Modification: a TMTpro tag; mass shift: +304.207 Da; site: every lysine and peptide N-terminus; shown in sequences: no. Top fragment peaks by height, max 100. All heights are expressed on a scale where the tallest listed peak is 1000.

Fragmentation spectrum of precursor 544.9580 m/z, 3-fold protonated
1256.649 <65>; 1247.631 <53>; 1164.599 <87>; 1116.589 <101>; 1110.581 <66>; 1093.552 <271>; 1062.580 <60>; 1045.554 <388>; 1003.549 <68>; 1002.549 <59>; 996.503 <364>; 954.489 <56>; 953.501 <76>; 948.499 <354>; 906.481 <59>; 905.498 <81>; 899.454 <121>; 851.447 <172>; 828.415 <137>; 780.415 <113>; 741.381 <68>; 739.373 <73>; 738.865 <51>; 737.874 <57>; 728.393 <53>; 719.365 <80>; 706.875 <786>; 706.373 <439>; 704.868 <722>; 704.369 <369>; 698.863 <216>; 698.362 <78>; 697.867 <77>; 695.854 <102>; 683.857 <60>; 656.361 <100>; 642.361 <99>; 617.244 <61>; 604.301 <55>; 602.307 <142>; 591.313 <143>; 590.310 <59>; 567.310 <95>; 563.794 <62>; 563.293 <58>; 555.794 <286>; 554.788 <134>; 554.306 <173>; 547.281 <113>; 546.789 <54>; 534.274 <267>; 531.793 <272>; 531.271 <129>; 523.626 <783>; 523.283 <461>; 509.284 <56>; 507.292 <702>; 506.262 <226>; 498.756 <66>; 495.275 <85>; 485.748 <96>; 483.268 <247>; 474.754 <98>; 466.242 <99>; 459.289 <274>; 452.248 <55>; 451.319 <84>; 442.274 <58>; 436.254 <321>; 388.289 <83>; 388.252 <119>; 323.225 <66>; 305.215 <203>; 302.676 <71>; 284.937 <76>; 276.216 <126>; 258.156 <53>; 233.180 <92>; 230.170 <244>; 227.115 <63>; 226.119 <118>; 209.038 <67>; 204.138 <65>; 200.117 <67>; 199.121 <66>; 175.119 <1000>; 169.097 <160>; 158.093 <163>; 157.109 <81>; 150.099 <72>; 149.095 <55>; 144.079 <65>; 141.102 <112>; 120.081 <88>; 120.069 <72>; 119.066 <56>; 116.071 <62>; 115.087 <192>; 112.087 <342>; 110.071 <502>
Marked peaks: [(112.09, "immonium R-NH3"), (157.11, "y_1-H2O"), (158.09, "y_1-NH3"), (175.12, "y_1"), (305.22, "cleaved tag"), (452.25, "b_1"), (459.29, "b_2-CH4SO"), (483.27, "internal PASRA"), (498.76, "y_9-NH3++"), (509.28, "internal PPASR"), (523.28, "b_2"), (523.63, "parent-CH4SO+++"), (531.27, "y_4"), (546.79, "y_10-H2O++"), (547.28, "y_10-NH3++"), (555.79, "y_10++"), (591.31, "y_11++"), (602.31, "y_5"), (741.38, "y_6-NH3"), (828.42, "y_7-NH3"), (899.45, "y_8-NH3"), (996.50, "y_9-NH3"), (1093.55, "y_10-NH3"), (1110.58, "y_10"), (1164.60, "y_11-NH3")]
Proposed peptide: M[+15.9949]APPASRAPQMR [0.90]
PTMs: oxidation on M1 | Calculated mass: 1631.8561 Da | Precursor error: -2.4 ppm | Share of listed intensity explained: 34% | Bonds covered: 5 of 11 | Neutral mass: 1631.852 Da | Stretches of unproven order: P3-R7, P9-M11

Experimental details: The sample was taken from Homo sapiens. The sample: strain: LNCaP; material: nuclear lysate. The peptides come from proteins digested with trypsin. Precursors were fragmented using HCD; instrument: Orbitrap Exploris 480.